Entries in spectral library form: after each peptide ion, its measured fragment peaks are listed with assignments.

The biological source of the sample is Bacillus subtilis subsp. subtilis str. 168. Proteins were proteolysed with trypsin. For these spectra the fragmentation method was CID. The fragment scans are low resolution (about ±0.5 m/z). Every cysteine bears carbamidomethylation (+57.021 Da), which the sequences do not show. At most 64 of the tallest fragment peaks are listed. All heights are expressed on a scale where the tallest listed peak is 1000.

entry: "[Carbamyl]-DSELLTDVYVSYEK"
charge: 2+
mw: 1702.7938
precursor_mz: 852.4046
mz: [439.25, 488.17, 526.34, 601.43, 625.56, 680.85, 702.47, 707.81, 720.71, 737.91, 742.39, 748.36, 764.39, 765.67, 773.53, 775.78, 779.41, 780.17, 781.47, 786.28, 788.39, 799.58, 802.65, 809.48, 817.18, 818.64, 821.38, 822.09, 824.71, 830.21, 831.10, 831.78, 834.67, 835.52, 837.95, 843.15, 916.63, 929.75, 947.94, 959.73, 980.51, 997.61, 1002.63, 1003.78, 1010.25, 1011.38, 1013.84, 1046.60, 1048.06, 1050.51, 1053.14, 1054.99, 1079.59, 1091.61, 1103.66, 1135.56, 1148.31, 1177.88, 1178.71, 1198.73, 1204.65, 1205.87, 1265.63, 1300.05]
intensity: [398, 236, 791, 364, 369, 1000, 208, 262, 322, 377, 187, 183, 228, 185, 191, 183, 209, 196, 270, 204, 451, 230, 344, 489, 537, 239, 236, 389, 199, 904, 482, 437, 693, 264, 389, 326, 402, 188, 316, 205, 181, 765, 657, 268, 179, 292, 326, 203, 203, 191, 211, 182, 347, 185, 978, 195, 211, 351, 319, 241, 266, 185, 602, 242]
assignment: ["y3", "b4", "y4", "b5", "y5", null, "b6", null, null, null, null, null, null, null, "y13++", null, null, null, null, null, "y6", "b7-H2O", null, null, null, null, null, null, null, null, null, null, null, null, null, "precursor-H2O++", "b8", null, null, null, null, null, "y8", "y8 isotope", null, null, null, null, null, null, null, null, "b9", null, "y9", null, null, null, null, "y10-H2O", null, null, "b11", null]
ID confidence: 90%